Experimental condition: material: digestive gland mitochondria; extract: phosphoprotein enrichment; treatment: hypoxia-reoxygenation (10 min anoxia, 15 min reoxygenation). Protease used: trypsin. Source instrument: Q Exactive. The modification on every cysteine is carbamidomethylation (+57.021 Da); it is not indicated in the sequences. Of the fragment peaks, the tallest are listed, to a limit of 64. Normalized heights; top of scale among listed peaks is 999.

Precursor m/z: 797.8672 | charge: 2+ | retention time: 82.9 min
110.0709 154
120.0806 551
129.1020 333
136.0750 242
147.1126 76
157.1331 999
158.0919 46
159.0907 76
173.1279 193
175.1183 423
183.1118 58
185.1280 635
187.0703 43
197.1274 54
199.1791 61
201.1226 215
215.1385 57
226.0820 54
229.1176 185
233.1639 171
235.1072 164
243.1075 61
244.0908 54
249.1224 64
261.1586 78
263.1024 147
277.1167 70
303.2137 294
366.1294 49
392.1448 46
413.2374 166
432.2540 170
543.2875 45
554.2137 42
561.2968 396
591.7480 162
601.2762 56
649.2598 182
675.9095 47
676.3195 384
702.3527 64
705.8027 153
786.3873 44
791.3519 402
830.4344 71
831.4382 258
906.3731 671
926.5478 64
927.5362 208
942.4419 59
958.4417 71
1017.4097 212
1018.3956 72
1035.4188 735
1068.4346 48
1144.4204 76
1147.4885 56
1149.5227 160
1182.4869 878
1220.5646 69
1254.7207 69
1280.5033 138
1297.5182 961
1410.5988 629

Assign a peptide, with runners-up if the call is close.
AILDFEDDDEEKR
Est. probability: 0.99

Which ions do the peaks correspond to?
175.1183 -> y1, 303.2137 -> y2, 432.2540 -> y3, 561.2968 -> y4, 676.3195 -> y5, 791.3519 -> y6, 906.3731 -> y7, 1035.4188 -> y8, 1182.4869 -> y9, 591.7480 -> y9²⁺, 1297.5182 -> y10, 649.2598 -> y10²⁺, 1410.5988 -> y11, 705.8027 -> y11²⁺, 185.1280 -> b2, 413.2374 -> b4, 158.0919 -> y1-NH3, 543.2875 -> y4-H2O, 1017.4097 -> y8-H2O, 1018.3956 -> y8-NH3, 157.1331 -> a2, 201.1226 -> int(LD-CO), 229.1176 -> int(LD), 235.1072 -> int(DF-CO), 249.1224 -> int(FE-CO), 263.1024 -> int(DF), 277.1167 -> int(FE), 392.1448 -> int(DFE), 120.0806 -> imm(F)

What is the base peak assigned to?
Assignment for m/z 157.1331: a2, i.e. the first 2 residues (AI), charge 1+, minus CO.

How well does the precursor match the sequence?
Against the calculated m/z of 797.8652, the error is +2.5 ppm.

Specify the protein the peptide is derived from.
Major vault protein (MEDL_1285, A0A8S3PSE1), residues 153 to 165; it is shared, with other genes numbering 2.

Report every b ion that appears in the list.
b2 and b4.